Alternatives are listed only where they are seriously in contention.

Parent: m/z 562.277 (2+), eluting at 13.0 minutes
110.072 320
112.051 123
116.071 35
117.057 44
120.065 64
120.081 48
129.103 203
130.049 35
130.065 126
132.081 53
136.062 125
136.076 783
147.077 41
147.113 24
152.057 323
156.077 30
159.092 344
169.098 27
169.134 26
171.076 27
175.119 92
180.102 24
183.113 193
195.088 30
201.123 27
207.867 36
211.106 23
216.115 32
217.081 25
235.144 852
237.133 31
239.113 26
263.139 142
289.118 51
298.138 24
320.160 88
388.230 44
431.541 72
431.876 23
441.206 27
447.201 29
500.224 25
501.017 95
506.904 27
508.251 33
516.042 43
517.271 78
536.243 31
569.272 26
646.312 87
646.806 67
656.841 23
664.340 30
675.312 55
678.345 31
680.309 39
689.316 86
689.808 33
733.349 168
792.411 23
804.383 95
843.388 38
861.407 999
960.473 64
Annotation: {"175.119": "y1 +R", "388.230": "y3 +NV", "517.271": "y4 +E", "646.312": "y5 +E", "733.349": "y6 +S", "804.383": "y7 +A", "861.407": "y8 +G", "960.473": "y9 +V", "263.139": "b2 +YV", "320.160": "b3 +G", "843.388": "y8-H2O", "235.144": "a2", "217.081": "internal SE", "136.076": "imm(Y)"}
Candidates, best first:
1) YVGASEENVR (prob. 0.99)
PTMs: none | Molecular formula: C47H74N14O18 | Intensity explained: 52% | Backbone bonds with an ion: 8 of 9 | Protein match: Vesicular-fusion protein SEC18 (BJF96_g476, A0A2J8CH94) | Protein positions: 396-405 | Order taken from the database: N8-V9

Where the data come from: The digest was prepared with trypsin. Acquisition: HCD on Q Exactive.